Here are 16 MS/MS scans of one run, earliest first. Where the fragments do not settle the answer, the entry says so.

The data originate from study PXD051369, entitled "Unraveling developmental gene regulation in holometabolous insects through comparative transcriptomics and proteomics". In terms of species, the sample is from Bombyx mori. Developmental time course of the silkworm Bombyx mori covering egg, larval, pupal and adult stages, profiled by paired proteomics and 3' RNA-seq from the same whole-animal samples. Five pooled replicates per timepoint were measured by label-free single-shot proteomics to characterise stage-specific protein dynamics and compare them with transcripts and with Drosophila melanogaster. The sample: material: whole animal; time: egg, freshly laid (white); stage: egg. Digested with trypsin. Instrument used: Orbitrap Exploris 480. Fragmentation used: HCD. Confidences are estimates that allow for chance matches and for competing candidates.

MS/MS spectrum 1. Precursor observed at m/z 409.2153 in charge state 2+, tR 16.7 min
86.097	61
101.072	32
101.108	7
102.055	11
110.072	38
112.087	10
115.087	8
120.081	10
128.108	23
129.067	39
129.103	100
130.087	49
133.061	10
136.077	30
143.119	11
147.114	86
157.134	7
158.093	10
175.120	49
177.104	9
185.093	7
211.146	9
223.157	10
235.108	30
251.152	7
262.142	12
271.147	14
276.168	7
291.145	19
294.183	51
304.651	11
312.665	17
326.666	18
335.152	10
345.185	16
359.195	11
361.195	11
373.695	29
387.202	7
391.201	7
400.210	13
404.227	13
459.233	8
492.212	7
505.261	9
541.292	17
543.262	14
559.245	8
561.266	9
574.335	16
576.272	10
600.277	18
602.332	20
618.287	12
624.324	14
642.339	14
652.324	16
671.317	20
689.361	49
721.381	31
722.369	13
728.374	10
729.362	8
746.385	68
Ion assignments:
mz,ion
147.114,y1+
262.142,y2+
359.195,y3+
602.332,y5+
689.361,y6+
345.185,y6++
746.385,y7+
373.695,y7++
129.067,b2+
459.233,b5+
671.317,b7+
129.103,y1-H2O+
130.087,y1-NH3+
728.374,y7-H2O+
729.362,y7-NH3+
101.072,a2+
400.210,precursor-H2O++
101.108,K immonium
112.087,R-NH3 immonium
Best match: AGSSRPDK (0.99)
Neutral mass: 816.416 Da | Peptide ends: one end was not made by the enzyme

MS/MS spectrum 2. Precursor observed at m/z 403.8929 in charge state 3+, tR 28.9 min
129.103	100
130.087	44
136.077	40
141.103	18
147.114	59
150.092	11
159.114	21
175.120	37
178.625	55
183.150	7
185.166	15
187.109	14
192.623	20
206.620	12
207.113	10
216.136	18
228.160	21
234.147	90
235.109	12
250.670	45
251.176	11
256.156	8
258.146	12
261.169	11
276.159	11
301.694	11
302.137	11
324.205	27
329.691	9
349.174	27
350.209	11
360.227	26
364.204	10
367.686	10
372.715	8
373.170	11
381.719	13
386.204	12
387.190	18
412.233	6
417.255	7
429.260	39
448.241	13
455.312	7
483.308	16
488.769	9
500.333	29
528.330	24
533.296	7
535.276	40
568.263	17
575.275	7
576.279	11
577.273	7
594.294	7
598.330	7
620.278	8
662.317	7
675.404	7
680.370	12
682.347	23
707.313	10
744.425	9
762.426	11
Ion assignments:
mz,ion
147.114,y1+
234.147,y2+
349.174,y3+
448.241,y4+
535.276,y5+
682.347,y6+
429.260,b3+
528.330,b4+
675.404,b5+
762.426,b6+
381.719,b6++
488.769,b8++
129.103,y1-H2O+
130.087,y1-NH3+
216.136,y2-H2O+
412.233,b3-NH3+
206.620,b3-NH3++
256.156,b4-NH3++
329.691,b5-NH3++
744.425,b6-H2O+
372.715,b6-H2O++
500.333,a4+
302.137,internal SVD
Best match: RSK[+57.0215]VFSVDSK (0.70)
Neutral mass: 1208.657 Da

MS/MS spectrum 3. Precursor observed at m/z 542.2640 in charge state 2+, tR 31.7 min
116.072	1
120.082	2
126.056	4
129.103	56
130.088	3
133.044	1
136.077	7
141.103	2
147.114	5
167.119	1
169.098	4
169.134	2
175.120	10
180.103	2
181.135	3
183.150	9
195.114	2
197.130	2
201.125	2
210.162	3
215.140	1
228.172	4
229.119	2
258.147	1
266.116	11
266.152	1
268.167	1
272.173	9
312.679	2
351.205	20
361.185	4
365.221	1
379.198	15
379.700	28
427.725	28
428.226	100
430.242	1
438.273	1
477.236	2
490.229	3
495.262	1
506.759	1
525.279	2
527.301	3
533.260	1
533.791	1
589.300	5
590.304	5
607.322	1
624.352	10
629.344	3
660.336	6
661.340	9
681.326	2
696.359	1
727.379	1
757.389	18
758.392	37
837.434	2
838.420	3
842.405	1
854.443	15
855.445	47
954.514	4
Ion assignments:
mz,ion
175.120,y1+
430.242,y4+
527.301,y5+
624.352,y6+
312.679,y6++
229.119,b2+
607.322,y6-NH3+
361.185,y7-H2O++
201.125,a2+
Best match: LDDDPPPASR as its M+1 isotope (0.70)
Neutral mass: 1082.513 Da (M+1 peak)

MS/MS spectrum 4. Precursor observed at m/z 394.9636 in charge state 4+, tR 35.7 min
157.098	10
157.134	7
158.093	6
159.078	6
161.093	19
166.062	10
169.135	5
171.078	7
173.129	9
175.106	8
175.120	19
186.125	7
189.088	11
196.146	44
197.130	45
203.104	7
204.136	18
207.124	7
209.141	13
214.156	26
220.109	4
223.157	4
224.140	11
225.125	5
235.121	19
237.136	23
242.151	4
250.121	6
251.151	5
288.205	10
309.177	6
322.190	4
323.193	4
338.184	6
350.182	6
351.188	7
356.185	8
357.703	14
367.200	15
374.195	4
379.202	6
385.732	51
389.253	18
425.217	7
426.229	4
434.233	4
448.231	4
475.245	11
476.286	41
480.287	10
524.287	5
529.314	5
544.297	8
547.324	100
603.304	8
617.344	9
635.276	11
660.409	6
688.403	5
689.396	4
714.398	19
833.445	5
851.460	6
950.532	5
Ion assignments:
mz,ion
204.136,y2+
367.200,y3+
480.287,y4+
617.344,y5+
309.177,y5++
714.398,y6+
357.703,y6++
851.460,y7+
426.229,y7++
950.532,y8+
544.297,y9++
203.104,b2+
186.125,y2-H2O+
175.106,a2+
Best match: TTSTVHVHPHLYGK (0.99)
Neutral mass: 1575.825 Da | Peptide ends: one end was not made by the enzyme

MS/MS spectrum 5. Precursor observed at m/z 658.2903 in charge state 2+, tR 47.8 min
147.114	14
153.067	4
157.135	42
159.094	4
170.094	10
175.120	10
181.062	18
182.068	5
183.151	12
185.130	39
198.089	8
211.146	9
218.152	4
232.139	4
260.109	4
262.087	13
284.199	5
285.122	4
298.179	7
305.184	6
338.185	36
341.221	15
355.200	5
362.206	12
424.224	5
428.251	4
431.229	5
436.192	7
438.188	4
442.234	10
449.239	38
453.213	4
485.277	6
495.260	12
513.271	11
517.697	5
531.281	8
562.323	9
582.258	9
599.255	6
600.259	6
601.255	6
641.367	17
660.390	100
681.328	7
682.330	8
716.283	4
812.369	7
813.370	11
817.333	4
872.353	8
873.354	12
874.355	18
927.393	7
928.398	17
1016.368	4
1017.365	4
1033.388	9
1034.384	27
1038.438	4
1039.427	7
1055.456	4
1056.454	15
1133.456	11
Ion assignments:
mz,ion
147.114,y1+
436.192,y3+
599.255,y4+
872.353,y7+
185.130,b2+
284.199,b3+
157.135,a2+
Best match: ALVC[+57.0215]GTDYC[+57.0215]EK (0.75)
Neutral mass: 1314.566 Da

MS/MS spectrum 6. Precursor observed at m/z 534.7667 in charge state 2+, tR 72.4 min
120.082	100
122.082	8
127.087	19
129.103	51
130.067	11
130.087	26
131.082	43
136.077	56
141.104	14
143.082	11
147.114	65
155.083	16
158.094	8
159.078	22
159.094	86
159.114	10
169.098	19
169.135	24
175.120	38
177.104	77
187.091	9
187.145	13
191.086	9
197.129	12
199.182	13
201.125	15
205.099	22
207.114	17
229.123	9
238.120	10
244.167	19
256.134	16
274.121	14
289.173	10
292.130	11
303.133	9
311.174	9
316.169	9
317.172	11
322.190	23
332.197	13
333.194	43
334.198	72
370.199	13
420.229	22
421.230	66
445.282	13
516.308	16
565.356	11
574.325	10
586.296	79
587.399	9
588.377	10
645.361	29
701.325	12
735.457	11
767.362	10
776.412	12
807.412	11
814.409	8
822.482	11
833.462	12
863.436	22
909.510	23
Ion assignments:
mz,ion
147.114,y1+
332.197,y3+
445.282,y4+
574.325,y5+
645.361,y6+
776.412,y7+
863.436,y8+
205.099,b2+
292.130,b3+
129.103,y1-H2O+
130.087,y1-NH3+
187.091,b2-H2O+
274.121,b3-H2O+
177.104,a2+
120.082,F immonium
Best match: GFSMAELGQK as its M+1 isotope (0.99)
Neutral mass: 1067.519 Da (M+1 peak)

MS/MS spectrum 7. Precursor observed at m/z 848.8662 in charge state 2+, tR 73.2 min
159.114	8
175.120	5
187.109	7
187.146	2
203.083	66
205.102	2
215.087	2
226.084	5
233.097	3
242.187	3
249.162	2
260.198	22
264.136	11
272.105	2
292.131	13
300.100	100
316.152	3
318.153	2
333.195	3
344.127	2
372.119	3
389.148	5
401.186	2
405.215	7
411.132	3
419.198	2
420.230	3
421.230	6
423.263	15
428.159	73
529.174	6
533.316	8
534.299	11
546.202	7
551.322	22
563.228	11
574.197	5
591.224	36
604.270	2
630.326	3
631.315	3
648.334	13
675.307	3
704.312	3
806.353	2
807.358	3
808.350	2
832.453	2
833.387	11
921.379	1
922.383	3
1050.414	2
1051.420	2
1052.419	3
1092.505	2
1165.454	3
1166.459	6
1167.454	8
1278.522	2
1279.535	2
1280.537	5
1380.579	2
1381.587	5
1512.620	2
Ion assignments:
mz,ion
175.120,y1+
604.270,y5+
675.307,y6+
806.353,y7+
921.379,y8+
1050.414,y9+
1165.454,y10+
187.109,b2+
318.153,b3+
419.198,b4+
1278.522,b12+
401.186,b4-H2O+
159.114,a2+
1051.420,y9+ M+1
1052.419,y9+ M+2
1279.535,b12+ M+1
Best match: SVMTLDEDMAANEDR (0.90)
Neutral mass: 1695.718 Da | Peptide ends: one end was not made by the enzyme

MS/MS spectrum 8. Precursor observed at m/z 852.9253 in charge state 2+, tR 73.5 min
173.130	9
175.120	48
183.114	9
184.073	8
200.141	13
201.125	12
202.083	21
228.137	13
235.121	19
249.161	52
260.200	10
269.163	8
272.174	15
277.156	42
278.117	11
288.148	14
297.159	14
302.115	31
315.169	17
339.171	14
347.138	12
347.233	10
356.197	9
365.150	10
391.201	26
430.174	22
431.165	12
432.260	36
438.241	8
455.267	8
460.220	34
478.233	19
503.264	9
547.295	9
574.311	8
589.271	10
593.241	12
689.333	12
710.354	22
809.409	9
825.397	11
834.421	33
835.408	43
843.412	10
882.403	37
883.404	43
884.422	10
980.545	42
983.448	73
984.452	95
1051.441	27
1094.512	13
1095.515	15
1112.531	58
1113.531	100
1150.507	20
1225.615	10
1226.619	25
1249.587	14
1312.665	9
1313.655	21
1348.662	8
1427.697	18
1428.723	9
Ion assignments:
mz,ion
175.120,y1+
1051.441,y9+
1150.507,y10+
1249.587,y11+
1348.662,y12+
228.137,b2+
356.197,b3+
455.267,b4+
339.171,b3-NH3+
438.241,b4-NH3+
200.141,a2+
843.412,precursor-H2O++
Best match: QVQVVVGC[+57.0215]AGELC[+57.0215]ER as its M+1 isotope (0.70)
Neutral mass: 1703.836 Da (M+1 peak)

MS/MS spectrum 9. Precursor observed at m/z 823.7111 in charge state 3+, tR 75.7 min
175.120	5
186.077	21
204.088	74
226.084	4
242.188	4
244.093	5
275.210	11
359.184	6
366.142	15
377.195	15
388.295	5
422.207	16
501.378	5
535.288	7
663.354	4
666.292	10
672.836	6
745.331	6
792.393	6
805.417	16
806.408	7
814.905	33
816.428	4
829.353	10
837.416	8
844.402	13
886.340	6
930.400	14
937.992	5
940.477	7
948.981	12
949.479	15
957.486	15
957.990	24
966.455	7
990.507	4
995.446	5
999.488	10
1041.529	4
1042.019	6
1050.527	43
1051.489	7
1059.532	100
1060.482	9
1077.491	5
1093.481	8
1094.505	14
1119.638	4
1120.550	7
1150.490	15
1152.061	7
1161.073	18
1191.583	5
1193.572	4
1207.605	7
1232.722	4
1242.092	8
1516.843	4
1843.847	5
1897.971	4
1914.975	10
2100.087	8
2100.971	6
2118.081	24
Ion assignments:
mz,ion
175.120,y1+
377.195,y2+
666.292,y5+
829.353,y6+
930.400,y7+
1150.490,y9+
745.331,b7+
844.402,b8+
957.486,b9+
1120.550,b10+
1191.583,b11+
359.184,y2-H2O+
Best match: YGQSTHAVIYAQGYTYSSDW[+15.9949]R (0.40)
Neutral mass: 2468.111 Da

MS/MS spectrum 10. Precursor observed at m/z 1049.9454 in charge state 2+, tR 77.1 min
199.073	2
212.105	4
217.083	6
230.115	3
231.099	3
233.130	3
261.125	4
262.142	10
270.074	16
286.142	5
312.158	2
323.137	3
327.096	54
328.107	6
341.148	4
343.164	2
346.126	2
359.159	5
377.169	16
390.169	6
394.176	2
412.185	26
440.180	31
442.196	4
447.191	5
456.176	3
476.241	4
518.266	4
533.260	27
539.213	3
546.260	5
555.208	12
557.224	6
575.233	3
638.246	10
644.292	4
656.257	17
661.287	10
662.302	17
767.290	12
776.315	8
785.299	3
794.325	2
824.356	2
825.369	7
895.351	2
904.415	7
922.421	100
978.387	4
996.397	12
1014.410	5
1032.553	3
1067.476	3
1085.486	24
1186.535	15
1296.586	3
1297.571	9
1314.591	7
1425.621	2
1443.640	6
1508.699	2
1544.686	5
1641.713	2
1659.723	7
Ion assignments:
mz,ion
262.142,y2+
377.169,y3+
476.241,y4+
533.260,y5+
662.302,y6+
825.369,y7+
922.421,y8+
1085.486,y9+
1186.535,y10+
1314.591,y11+
1443.640,y12+
1544.686,y13+
1659.723,y14+
270.074,b3+
327.096,b4+
440.180,b5+
555.208,b6+
656.257,b7+
785.299,b8+
1014.410,b10+
359.159,y3-H2O+
644.292,y6-H2O+
904.415,y8-H2O+
1067.476,y9-H2O+
1296.586,y11-H2O+
1297.571,y11-NH3+
1425.621,y12-H2O+
1641.713,y14-H2O+
638.246,b7-H2O+
767.290,b8-H2O+
895.351,b9-H2O+
996.397,b10-H2O+
412.185,a5+
199.073,internal DT-H2O
212.105,internal QT-H2O
217.083,internal DT
230.115,internal QT
231.099,internal TE
233.130,internal YP-CO
261.125,internal YP
286.142,internal GID
343.164,internal GGID
346.126,internal DTE
390.169,internal PYE
447.191,internal PYEG
546.260,internal PYEGV
661.287,internal PYEGVD
Best match: DN[-17.0265]GGIDTEQTYPYEGVDDK (0.70)
Neutral mass: 2097.876 Da

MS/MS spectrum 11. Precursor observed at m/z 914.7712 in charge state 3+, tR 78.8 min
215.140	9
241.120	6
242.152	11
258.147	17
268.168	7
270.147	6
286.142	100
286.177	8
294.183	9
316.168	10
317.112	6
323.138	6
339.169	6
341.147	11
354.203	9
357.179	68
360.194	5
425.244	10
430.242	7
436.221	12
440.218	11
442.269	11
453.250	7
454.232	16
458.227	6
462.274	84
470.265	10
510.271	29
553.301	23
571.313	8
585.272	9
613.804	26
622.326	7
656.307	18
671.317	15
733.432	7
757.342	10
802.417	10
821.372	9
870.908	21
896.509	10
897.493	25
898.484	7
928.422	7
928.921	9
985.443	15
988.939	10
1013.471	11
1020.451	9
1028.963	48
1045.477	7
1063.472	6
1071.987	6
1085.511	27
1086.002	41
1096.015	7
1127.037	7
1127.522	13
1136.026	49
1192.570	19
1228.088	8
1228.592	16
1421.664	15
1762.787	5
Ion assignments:
mz,ion
360.194,y3+
985.443,y16++
1028.963,y17++
1136.026,y19++
1228.088,y21++
1192.570,b11+
1020.451,y17-NH3++
1127.522,y19-NH3++
270.147,b3-H2O+
1228.592,y21++ M+1
Best match: SVTALVDSYQQRMSGSWQGK[+58.0055]DANR (0.25)
Neutral mass: 2741.292 Da

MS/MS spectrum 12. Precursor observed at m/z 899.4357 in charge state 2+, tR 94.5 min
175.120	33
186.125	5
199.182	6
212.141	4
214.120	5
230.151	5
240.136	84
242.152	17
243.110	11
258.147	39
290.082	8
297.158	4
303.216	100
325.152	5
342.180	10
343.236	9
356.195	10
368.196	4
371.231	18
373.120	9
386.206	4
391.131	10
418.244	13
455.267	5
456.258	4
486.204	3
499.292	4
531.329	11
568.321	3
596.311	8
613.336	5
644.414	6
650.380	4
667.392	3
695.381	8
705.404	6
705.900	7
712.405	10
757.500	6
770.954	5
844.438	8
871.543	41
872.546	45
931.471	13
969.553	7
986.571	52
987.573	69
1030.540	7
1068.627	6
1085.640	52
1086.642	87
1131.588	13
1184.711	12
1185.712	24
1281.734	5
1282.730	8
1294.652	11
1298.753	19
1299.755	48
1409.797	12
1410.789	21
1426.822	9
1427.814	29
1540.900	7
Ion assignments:
mz,ion
175.120,y1+
844.438,y7+
931.471,y8+
1030.540,y9+
1131.588,y10+
1294.652,y11+
290.082,b2+
391.131,b3+
373.120,b3-H2O+
486.204,b4-H2O+
Best match: C[+57.0215]ETLYTVSPVASEWR (0.90)
Neutral mass: 1796.857 Da | Peptide ends: one end was not made by the enzyme

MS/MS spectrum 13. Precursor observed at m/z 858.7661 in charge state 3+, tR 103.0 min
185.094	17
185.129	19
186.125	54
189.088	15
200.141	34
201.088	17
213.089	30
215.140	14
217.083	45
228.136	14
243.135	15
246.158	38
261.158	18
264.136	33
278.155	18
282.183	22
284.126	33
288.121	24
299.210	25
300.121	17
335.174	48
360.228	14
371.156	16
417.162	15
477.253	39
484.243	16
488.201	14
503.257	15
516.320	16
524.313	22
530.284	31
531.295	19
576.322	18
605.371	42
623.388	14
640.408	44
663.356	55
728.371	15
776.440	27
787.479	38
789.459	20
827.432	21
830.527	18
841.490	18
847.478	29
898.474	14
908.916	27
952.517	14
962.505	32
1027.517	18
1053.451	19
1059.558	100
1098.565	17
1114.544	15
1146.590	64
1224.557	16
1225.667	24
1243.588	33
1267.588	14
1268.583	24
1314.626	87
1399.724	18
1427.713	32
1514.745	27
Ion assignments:
mz,ion
278.155,y2+
477.253,y4+
576.322,y5+
663.356,y6+
776.440,y7+
847.478,y8+
962.505,y9+
1059.558,y10+
530.284,y10++
1146.590,y11+
217.083,b2+
288.121,b3+
417.162,b4+
488.201,b5+
1114.544,b10+
1243.588,b11+
1314.626,b12+
1427.713,b13+
1514.745,b14+
189.088,a2+
1399.724,a13+
185.094,internal SP
185.129,internal AI
201.088,internal AE
213.089,internal PD
284.126,internal PDA
300.121,internal SPD
371.156,internal SPDA
484.243,internal PDALS
Best match: TDAEAVLREEEAISPDALSVAQMK as its M+1 isotope (0.99)
Neutral mass: 2573.276 Da (M+1 peak)

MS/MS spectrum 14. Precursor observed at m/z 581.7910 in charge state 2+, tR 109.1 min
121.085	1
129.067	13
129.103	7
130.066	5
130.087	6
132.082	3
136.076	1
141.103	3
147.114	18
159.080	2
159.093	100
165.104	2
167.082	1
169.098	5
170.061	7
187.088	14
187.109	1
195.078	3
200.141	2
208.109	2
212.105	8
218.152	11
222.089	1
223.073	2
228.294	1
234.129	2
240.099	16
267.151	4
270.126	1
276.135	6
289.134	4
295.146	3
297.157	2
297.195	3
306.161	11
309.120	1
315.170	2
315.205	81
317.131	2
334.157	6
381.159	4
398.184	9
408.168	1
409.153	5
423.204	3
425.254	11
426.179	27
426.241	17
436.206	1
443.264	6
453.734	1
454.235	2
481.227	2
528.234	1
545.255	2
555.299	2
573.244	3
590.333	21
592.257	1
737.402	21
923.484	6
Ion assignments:
mz,ion
147.114,y1+
218.152,y2+
315.205,y3+
443.264,y4+
590.333,y5+
737.402,y6+
923.484,y7+
240.099,b2+
426.179,b3+
573.244,b4+
129.103,y1-H2O+
130.087,y1-NH3+
200.141,y2-H2O+
297.195,y3-H2O+
425.254,y4-H2O+
426.241,y4-NH3+
453.734,y7-NH3++
222.089,b2-H2O+
223.073,b2-NH3+
408.168,b3-H2O+
409.153,b3-NH3+
212.105,a2+
398.184,a3+
545.255,a4+
141.103,internal PA-CO
169.098,internal PA
267.151,internal FF-CO
276.135,internal FQ
295.146,internal FF
297.157,internal QPA
306.161,internal WF-CO
334.157,internal WF
423.204,internal FFQ
481.227,internal WFF
159.093,W immonium
454.235,y7-NH3++ M+1
Best match: [-18.0106]-EQWFFQPAK (0.75)
Neutral mass: 1161.567 Da

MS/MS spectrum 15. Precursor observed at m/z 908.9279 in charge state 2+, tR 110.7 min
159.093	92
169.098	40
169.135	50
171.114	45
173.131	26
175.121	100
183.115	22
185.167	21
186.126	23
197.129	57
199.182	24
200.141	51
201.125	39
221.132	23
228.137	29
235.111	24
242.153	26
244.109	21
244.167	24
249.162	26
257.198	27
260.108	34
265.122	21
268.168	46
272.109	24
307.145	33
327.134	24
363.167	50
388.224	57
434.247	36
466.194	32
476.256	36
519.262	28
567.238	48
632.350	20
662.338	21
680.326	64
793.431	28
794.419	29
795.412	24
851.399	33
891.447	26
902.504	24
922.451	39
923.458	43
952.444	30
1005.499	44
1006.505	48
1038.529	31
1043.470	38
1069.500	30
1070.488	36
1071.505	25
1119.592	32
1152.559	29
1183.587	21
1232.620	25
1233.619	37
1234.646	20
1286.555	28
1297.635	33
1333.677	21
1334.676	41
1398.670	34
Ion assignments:
mz,ion
175.121,y1+
466.194,y3+
567.238,y4+
680.326,y5+
922.451,y7+
1069.500,y8+
1005.499,y8-CH4SO+
1232.620,y10-CH4SO+
1333.677,y11-CH4SO+
272.109,b3-H2O+
923.458,y7+ M+1
1006.505,y8-CH4SO+ M+1
1233.619,y10-CH4SO+ M+1
1334.676,y11-CH4SO+ M+1
Best match: ASMQTNLM[+15.9949]EILTC[+57.0215]MR as its M+2 isotope (0.85)
Neutral mass: 1815.841 Da (M+2 peak)

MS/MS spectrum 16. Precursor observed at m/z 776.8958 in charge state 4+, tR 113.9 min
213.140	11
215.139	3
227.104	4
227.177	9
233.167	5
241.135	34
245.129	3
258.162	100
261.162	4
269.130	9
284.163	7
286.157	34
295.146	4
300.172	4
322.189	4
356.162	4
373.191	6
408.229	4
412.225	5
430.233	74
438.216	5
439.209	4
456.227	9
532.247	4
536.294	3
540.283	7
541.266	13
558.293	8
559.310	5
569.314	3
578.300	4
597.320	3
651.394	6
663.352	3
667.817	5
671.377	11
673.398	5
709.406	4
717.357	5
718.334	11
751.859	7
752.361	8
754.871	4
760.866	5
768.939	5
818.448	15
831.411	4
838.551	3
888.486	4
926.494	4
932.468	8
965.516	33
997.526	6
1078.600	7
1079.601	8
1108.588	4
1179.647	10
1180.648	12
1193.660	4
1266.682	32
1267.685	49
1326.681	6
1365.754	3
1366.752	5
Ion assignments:
mz,ion
651.394,y5+
926.494,y8+
997.526,y9+
1193.660,y11+
597.320,y11++
667.817,b10++
717.357,b11++
760.866,b12++
1078.600,y10-H2O+
540.283,y10-NH3++
831.411,b6-H2O+
751.859,b12-H2O++
752.361,b12-NH3++
1079.601,y10-H2O+ M+1
Best match: HYTK[+57.0215]VYNQDQVSIMFPVASGMPFIFK (0.20); or H[+57.0215]YTKVYNQDQVSIMFPVASGMPFIFK (0.10); or [+57.0215]-HYTKVYNQDQVSIMFPVASGMPFIFK (0.10)
Positional isomers that this scan does not fully resolve.
Neutral mass: 3103.554 Da